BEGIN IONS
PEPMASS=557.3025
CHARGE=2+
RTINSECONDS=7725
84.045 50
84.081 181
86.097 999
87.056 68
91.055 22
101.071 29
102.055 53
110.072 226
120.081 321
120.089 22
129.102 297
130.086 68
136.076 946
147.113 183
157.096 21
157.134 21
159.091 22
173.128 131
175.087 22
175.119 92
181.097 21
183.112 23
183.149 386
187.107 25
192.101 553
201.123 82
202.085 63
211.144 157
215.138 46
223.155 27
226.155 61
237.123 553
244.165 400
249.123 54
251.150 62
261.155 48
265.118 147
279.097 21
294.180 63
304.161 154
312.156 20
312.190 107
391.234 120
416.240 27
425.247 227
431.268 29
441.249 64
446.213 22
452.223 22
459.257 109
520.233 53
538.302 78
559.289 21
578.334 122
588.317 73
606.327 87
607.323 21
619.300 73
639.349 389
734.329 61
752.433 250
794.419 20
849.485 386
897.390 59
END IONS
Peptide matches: {"YTPLTFFPK": 0.99}
Calculated mass: 1112.5906 Da | Error: -0.2 ppm | Intensity explained: 73% | Bond coverage: 7 of 8 | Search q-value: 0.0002 | Organism: Saccharomyces cerevisiae | Residues the ladder does not order: Y1-T2
Matched peaks: 84.08 [imm K-NH3], 86.10 [imm L/I], 120.08 [imm F], 129.10 [y(1)-H2O], 130.09 [y(1)-NH3], 136.08 [imm Y], 147.11 [y(1)], 183.15 [int PL-CO], 211.14 [int PL], 215.14 [int LT], 226.16 [y(2)-H2O], 237.12 [a(2)], 244.17 [y(2)], 249.12 [int TF], 265.12 [b(2)], 294.18 [int TPL-H2O], 312.19 [int TPL], 391.23 [y(3)], 416.24 [y(7)-H2O++], 425.25 [y(7)++], 459.26 [int PLTF], 538.30 [y(4)], 606.33 [int PLTFF], 639.35 [y(5)], 752.43 [y(6)], 849.49 [y(7)]

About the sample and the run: organism=Saccharomyces cerevisiae. Experimental condition: material: whole cell lysate, affinity pulldown eluate; medium: YPD; time: mid-exponential phase. enzyme=trypsin. What were the spectra measured on? Q Exactive.